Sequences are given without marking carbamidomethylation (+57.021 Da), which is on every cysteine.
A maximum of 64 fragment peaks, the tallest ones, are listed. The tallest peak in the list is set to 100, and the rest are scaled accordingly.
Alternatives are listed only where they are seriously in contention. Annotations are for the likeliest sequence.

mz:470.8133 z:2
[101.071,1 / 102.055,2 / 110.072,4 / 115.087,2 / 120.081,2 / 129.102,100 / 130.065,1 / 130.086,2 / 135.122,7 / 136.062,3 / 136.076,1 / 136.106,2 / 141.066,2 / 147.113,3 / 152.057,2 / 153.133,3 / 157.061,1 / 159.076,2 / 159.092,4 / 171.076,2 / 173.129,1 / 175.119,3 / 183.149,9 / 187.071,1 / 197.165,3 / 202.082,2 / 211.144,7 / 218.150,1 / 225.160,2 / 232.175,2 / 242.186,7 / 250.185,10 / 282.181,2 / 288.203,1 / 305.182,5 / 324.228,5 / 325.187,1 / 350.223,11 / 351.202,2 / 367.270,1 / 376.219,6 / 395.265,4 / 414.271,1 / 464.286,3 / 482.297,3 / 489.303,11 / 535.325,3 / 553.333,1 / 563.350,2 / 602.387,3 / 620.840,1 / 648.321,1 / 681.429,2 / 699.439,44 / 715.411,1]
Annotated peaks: 147.113 -> y1, 218.150 -> y2, 305.182 -> y3, 376.219 -> y4, 489.303 -> y5, 602.387 -> y6, 699.439 -> y7, 350.223 -> y7++, 414.271 -> y8++, 242.186 -> b2, 129.102 -> y1-H2O, 130.086 -> y1-NH3, 681.429 -> y7-H2O, 225.160 -> b2-NH3, 324.228 -> int PIL, 395.265 -> int PILA, 482.297 -> int PILAS, 553.333 -> int PILASA
Potential peptides:
* LKPILASAK: 0.99
Theoretical neutral mass: 939.6117 Da
Cleavages seen: 8 of 8
Species: Mus musculus
Precursor neutral mass: 939.612 Da
Residues whose order the peaks leave open: none

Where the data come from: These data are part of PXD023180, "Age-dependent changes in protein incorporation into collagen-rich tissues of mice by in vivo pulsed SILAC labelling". Sample species: Mus musculus. Conditions of this sample: treatment: pulsed SILAC heavy lysine diet. Protease used: trypsin. Precursors were fragmented using HCD.